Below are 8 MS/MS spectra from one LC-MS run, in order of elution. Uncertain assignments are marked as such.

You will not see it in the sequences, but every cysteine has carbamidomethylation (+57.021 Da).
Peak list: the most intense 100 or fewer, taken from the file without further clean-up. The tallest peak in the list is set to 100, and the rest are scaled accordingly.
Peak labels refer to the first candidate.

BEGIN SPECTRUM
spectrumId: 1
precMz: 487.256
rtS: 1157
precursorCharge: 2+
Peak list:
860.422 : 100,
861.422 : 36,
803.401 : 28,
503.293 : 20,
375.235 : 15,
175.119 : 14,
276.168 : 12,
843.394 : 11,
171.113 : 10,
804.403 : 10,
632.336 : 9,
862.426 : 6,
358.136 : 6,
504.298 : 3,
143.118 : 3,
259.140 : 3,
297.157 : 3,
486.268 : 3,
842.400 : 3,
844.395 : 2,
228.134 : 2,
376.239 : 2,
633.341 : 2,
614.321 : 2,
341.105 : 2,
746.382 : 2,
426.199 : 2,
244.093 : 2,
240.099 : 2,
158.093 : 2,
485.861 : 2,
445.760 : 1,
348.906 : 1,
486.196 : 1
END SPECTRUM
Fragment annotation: 175.119 is y_1 +R, 746.382 is y_7, 803.401 is y_8 +G, 860.422 is y_9 +G, 171.113 is b_2 +LG, 228.134 is b_3 +G, 158.093 is y_1-NH3, 843.394 is y_9-NH3, 143.118 is a_2, 358.136 is internal GNGE, 804.403 is y_8 isotope, 844.395 is y_9-NH3 isotope, 861.422 is y_9 isotope, 862.426 is y_9 2nd isotope
Leading candidate: LGGGNGETIR
Posterior probability: 75%

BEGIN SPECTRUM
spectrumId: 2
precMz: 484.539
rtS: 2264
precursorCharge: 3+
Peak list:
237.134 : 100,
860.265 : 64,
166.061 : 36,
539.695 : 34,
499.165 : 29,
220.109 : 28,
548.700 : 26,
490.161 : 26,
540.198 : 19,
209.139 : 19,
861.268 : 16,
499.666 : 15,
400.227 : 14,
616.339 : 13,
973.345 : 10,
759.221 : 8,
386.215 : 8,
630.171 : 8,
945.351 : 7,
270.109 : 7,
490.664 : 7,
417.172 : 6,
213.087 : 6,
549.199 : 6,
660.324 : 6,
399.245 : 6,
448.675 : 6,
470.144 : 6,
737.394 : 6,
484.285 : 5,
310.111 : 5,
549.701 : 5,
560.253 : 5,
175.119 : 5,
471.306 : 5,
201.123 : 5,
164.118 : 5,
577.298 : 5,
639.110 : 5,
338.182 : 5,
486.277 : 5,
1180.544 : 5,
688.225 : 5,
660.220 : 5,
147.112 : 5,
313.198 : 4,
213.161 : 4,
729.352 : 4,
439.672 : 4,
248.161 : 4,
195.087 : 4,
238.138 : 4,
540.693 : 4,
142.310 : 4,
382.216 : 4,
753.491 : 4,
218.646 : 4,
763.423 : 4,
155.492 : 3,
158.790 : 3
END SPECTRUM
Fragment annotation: none made
Leading candidate: unknown

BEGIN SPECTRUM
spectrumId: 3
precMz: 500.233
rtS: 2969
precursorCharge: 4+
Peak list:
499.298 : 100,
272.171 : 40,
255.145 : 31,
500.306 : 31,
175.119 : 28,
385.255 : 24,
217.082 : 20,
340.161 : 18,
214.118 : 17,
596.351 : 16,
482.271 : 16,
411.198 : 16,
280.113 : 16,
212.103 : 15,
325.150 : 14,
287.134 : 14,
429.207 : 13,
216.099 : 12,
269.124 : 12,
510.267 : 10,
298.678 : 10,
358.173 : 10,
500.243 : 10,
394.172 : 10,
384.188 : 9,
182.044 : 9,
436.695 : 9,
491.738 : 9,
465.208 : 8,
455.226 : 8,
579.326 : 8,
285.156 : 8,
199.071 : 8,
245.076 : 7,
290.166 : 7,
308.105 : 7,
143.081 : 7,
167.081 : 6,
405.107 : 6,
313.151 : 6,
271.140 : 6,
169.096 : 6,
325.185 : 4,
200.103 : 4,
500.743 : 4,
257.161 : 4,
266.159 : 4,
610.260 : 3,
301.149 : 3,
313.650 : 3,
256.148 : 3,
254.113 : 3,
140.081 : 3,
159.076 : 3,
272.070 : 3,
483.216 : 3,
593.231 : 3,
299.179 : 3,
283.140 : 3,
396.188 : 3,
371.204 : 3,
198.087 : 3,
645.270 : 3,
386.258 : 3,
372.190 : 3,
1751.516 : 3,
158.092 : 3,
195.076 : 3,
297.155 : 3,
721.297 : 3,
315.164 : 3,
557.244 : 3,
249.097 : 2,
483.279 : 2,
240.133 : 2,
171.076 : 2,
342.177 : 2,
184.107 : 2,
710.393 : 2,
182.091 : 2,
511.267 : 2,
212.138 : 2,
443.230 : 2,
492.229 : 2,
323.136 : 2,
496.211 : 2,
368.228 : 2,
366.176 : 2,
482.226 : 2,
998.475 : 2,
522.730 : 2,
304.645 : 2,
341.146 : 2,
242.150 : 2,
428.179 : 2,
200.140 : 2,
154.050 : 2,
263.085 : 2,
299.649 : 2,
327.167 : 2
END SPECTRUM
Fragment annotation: none made
Leading candidate: none found

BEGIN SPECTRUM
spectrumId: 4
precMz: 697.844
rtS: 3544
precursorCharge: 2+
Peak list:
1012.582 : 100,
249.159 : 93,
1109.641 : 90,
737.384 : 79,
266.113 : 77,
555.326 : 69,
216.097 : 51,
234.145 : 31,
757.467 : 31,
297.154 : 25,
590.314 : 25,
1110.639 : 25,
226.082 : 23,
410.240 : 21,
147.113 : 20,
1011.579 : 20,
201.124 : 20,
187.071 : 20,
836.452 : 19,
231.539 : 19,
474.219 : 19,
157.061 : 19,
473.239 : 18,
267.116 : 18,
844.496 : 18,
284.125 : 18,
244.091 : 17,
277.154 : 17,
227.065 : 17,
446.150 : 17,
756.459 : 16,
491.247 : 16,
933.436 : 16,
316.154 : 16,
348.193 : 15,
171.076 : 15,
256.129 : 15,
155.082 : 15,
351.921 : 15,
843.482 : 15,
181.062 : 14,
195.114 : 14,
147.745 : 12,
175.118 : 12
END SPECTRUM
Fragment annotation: 147.113 is y_1 +K, 491.247 is y_4 +QTD, 590.314 is y_5 +V, 737.384 is y_6 +F, 836.452 is y_7 +V, 244.091 is b_2 +NE, 446.150 is b_4 +DS, 473.239 is y_4-H2O, 474.219 is y_4-NH3, 226.082 is b_2-H2O, 227.065 is b_2-NH3, 216.097 is a_2
Leading candidate: NEDSLVFVQTDK
Posterior probability: 98%
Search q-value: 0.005

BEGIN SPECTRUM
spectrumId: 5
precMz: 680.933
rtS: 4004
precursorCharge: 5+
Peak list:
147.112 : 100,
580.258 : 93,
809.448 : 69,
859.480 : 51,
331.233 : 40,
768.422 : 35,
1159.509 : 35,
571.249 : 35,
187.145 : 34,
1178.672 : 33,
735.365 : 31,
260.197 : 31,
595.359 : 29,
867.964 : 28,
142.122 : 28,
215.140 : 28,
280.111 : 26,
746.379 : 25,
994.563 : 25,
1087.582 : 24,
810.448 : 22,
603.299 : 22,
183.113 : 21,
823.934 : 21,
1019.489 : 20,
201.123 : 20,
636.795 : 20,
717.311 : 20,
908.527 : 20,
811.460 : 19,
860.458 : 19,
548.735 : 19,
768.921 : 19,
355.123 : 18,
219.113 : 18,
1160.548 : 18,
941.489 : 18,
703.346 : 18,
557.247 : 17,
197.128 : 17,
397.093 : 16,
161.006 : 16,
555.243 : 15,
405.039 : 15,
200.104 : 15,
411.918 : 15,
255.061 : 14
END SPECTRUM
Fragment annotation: 147.112 is y_1 +K, 260.197 is y_2 +I, 331.233 is y_3 +A, 994.563 is y_8, 1178.672 is y_10 +AI, 768.422 is y_13++ +EDI, 867.964 is y_15++ +AQ, 941.489 is y_16++ +F, 215.140 is b_2 +LT, 1159.509 is b_11, 580.258 is b_11++, 636.795 is b_12++ +L, 823.934 is y_14-NH3++, 197.128 is b_2-H2O, 571.249 is b_11-H2O++, 187.145 is a_2, 183.113 is internal LS-H2O, 200.104 is internal AQ, 201.123 is internal LS, 219.113 is internal FA, 768.921 is y_13++ isotope
Leading candidate: LTAM[Oxidation]ATHSESNLSCFAQEDIAICRPHLAIK
Posterior probability: 90%
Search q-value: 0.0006

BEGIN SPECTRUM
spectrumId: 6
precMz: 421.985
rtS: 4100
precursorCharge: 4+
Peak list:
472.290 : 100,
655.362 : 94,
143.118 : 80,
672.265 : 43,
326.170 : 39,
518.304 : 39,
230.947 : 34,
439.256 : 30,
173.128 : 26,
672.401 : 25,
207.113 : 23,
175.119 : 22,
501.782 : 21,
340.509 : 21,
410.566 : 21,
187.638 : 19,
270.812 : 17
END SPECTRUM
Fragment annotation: 175.119 is y_1 +R, 518.304 is y_4 +SQK, 655.362 is y_5 +H, 501.782 is y_8++ +SFI, 326.170 is b_3 +DPI, 439.256 is b_4 +L
Leading candidate: DPILFPSFIHSQKR
Posterior probability: 90%
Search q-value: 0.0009

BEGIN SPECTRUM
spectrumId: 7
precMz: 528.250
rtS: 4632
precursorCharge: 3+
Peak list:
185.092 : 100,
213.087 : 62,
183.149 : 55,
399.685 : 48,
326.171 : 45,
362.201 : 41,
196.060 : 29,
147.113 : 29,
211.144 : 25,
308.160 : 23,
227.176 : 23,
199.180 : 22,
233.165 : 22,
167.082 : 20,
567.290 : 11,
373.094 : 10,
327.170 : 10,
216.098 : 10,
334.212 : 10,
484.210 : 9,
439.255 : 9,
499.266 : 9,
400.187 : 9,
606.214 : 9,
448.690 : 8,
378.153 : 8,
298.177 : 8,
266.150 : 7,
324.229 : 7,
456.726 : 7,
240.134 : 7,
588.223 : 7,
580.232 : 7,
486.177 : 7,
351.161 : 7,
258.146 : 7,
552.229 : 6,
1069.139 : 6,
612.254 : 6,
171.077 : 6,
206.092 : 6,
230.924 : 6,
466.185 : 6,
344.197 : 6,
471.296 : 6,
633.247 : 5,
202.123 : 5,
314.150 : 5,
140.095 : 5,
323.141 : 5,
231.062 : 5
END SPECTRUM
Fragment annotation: none made
Leading candidate: unassigned

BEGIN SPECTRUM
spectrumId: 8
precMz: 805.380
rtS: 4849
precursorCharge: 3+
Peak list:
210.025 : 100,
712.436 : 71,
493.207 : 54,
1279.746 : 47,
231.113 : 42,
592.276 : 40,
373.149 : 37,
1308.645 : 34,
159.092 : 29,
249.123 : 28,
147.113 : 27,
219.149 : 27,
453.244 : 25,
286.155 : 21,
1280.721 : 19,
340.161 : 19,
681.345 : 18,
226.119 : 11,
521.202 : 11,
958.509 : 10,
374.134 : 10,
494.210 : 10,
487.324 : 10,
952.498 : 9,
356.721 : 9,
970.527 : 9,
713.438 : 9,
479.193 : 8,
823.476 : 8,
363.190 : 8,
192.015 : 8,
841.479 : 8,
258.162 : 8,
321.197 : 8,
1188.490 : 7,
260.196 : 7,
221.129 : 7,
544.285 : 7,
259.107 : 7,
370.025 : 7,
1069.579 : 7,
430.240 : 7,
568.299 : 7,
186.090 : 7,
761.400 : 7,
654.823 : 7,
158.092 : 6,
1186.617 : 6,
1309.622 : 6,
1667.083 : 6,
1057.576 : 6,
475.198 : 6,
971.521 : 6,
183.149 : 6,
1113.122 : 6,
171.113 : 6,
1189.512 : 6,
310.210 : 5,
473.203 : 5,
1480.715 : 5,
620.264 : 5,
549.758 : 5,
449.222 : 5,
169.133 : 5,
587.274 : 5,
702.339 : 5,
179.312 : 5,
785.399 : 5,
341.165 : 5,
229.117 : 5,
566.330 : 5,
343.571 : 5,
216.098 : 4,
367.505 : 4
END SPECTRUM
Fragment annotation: none made
Leading candidate: no confident match

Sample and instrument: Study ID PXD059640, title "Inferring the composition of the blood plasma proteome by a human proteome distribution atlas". Sample species: Homo sapiens. The peptides result from digestion with trypsin. Mass spectrometer Q Exactive, fragmentation HCD.